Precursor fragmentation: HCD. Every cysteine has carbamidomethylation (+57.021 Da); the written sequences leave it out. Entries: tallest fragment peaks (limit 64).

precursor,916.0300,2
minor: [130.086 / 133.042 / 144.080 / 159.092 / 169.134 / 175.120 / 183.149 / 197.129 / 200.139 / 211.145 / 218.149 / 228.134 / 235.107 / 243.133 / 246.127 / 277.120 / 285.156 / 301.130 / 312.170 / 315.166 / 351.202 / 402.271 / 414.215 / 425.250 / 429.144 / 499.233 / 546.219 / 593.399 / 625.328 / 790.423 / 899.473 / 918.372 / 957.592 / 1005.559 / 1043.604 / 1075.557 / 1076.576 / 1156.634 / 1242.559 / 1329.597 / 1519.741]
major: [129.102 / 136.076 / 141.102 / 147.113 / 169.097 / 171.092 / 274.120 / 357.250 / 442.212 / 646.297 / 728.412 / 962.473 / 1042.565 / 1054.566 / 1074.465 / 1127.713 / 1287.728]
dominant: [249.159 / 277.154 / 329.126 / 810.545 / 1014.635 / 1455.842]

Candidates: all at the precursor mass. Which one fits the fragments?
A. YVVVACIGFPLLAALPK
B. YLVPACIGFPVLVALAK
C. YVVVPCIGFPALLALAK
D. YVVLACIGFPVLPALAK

Answer: B

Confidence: near certain, 99%
Peaks accounted for:
129.102  y(1)-H2O
130.086  y(1)-NH3
133.042  imm(C(cam))
136.076  imm(Y)
141.102  int. PA-CO
147.113  y(1)
169.097  int. PA
169.134  int. VP-CO
197.129  int. VP
200.139  y(2)-H2O
218.149  y(2)
246.127  int. CI-CO
249.159  a(2)
274.120  int. CI
277.154  b(2)
329.126  int. PAC
402.271  y(4)
442.212  int. PACI
499.233  int. PACIG
593.399  int. PVLVAL
646.297  int. PACIGF
810.545  y(8)
1014.635  y(10)
1127.713  y(11)
1455.842  y(14)